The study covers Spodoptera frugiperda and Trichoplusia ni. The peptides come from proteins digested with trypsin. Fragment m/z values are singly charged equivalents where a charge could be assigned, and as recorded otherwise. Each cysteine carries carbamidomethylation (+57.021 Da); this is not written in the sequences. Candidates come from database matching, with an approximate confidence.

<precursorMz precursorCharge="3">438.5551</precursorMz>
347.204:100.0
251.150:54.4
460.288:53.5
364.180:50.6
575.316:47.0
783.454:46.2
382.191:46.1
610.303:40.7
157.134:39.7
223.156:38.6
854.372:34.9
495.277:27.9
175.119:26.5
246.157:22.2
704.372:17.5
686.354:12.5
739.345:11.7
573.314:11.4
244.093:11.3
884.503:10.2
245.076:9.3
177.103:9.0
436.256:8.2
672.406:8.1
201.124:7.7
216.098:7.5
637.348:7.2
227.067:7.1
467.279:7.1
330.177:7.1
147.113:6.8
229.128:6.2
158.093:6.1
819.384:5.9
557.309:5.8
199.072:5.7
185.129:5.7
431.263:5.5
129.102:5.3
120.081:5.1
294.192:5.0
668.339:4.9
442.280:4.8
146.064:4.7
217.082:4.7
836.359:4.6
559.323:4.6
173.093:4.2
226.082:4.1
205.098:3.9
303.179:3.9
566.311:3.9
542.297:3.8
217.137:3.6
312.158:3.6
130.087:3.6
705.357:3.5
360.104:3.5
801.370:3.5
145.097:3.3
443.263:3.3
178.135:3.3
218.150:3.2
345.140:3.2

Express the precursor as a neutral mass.
Take the m/z, subtract 1.00728, multiply what remains by 3, and you get 1312.643 Da.

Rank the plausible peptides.
HIMIDEDLTAR (almost certain)

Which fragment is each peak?
- 347.20: y3
- 251.15: b2
- 460.29: y4
- 364.18: b3-H2O
- 575.32: y5
- 382.19: b3
- 610.30: b5
- 223.16: a2
- 854.37: b7
- 495.28: b4
- 175.12: y1
- 246.16: y2
- 686.35: y6-H2O
- 739.35: b6
- 245.08: int DE
- 227.07: int DE-H2O
- 467.28: a4
- 330.18: y3-NH3
- 229.13: y2-NH3
- 158.09: y1-NH3
- 819.38: y7
- 557.31: y5-H2O
- 442.28: y4-H2O
- 217.08: int DE-CO
- 836.36: b7-H2O
- 173.09: int TA
- 360.10: int DED
- 801.37: y7-H2O
- 145.10: int TA-CO
- 443.26: y4-NH3